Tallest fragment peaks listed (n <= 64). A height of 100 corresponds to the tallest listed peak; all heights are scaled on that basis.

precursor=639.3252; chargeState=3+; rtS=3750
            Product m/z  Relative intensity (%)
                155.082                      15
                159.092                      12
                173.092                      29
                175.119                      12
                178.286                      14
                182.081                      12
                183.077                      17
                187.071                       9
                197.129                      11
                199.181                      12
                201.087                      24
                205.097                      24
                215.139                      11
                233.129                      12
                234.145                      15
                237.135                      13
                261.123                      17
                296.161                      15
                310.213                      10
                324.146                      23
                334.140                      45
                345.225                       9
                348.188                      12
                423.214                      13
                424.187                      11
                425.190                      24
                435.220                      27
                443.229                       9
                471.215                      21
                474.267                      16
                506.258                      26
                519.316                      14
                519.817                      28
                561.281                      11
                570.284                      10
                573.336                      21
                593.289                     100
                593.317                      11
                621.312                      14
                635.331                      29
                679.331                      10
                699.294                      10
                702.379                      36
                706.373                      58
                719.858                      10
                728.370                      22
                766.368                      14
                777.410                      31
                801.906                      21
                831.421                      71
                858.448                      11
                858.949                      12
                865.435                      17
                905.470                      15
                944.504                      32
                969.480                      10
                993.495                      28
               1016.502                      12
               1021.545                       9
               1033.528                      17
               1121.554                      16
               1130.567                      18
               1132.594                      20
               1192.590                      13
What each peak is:
593.29 y6
706.37 y7
777.41 y8
173.09 a2
635.33 y12²⁺
993.50 b8-H2O
435.22 y4
506.26 y5
201.09 b2
324.15 WH internal
728.37 y13²⁺
801.91 y14²⁺
471.22 FWH internal
1132.59 y11
183.08 b2-H2O
865.44 b7-H2O
1033.53 y10
1121.55 b9-H2O
234.15 y2
905.47 y9
296.16 b3-H2O
766.37 b6-H2O
1192.59 b10-H2O
237.14 HV internal
423.21 WHV internal
858.95 y15²⁺ 13C
159.09 imm W
348.19 y3
1016.50 y10-NH3
561.28 b9-H2O²⁺
858.45 y15²⁺
719.86 y13-NH3²⁺
570.28 b9²⁺
443.23 b4-H2O
Shortlist:
* EALFWHVQQALSASNSK (high)
Molecular formula: C86H130N24O26
Monoisotopic mass: 1914.9588 Da
Mass error: -2.6 ppm
Share of listed intensity explained: 57%
From protein: Protein YhjJ (yhjJ, P37648)
Organism: Escherichia coli
Neutral mass: 1914.954 Da
Order not shown by the fragments: E1-A2, S16-K17

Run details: In terms of species, the sample is from Escherichia coli. Conditions of this sample: run type: fraction series; strain: K12; material: affinity pull-down eluate from cell lysate; genotype: SPA-tagged nusG; treatment: anti-FLAG pull-down, bait NusG; extract: sulfo-SDA crosslinked tryptic peptides, peptide size exclusion fraction; fraction: SEC fraction 10. The peptides result from digestion with trypsin. Note that the instrument was Orbitrap Fusion Lumos.